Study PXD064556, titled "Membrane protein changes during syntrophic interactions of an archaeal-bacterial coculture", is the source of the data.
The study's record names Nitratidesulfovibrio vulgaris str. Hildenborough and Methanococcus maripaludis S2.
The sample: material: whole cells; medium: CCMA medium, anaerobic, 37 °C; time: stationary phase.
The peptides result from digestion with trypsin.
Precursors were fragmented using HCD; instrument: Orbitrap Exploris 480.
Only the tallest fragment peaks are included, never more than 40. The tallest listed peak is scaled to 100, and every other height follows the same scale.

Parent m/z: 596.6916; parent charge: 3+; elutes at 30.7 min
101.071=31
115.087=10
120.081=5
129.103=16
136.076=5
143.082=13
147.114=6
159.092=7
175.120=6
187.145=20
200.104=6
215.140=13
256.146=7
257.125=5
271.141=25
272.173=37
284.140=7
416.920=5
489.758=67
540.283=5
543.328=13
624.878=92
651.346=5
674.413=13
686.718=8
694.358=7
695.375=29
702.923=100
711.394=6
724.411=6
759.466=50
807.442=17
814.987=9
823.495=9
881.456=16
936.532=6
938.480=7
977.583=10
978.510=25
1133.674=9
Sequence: AAQLGVPTLILPGREPR (99%)
Modified residues: none
Molecular formula: C80H138N24O22
Explained intensity: 60%
Cleavages seen: 8 of 16
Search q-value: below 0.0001
Source protein: Glutamate 5-kinase (proB, Q72DJ9)
Neutral mass: 1787.053 Da
Stretches of unproven order: P7-L11, P12-E15
Assignments:
101.071=31 imm Q
115.087=10 a2
120.081=5 n/a
129.103=16 n/a
136.076=5 n/a
143.082=13 b2
147.114=6 n/a
159.092=7 n/a
175.120=6 y1
187.145=20 internal-TL-CO
200.104=6 internal-AQ
215.140=13 internal-TL
256.146=7 n/a
257.125=5 n/a
271.141=25 b3
272.173=37 y2
284.140=7 n/a
416.920=5 n/a
489.758=67 n/a
540.283=5 n/a
543.328=13 n/a
624.878=92 y11²⁺
651.346=5 n/a
674.413=13 y12²⁺
686.718=8 n/a
694.358=7 n/a
695.375=29 n/a
702.923=100 y13²⁺
711.394=6 y6
724.411=6 n/a
759.466=50 y14²⁺
807.442=17 n/a
814.987=9 y15-NH3²⁺
823.495=9 y15²⁺
881.456=16 n/a
936.532=6 n/a
938.480=7 n/a
977.583=10 n/a
978.510=25 n/a
1133.674=9 n/a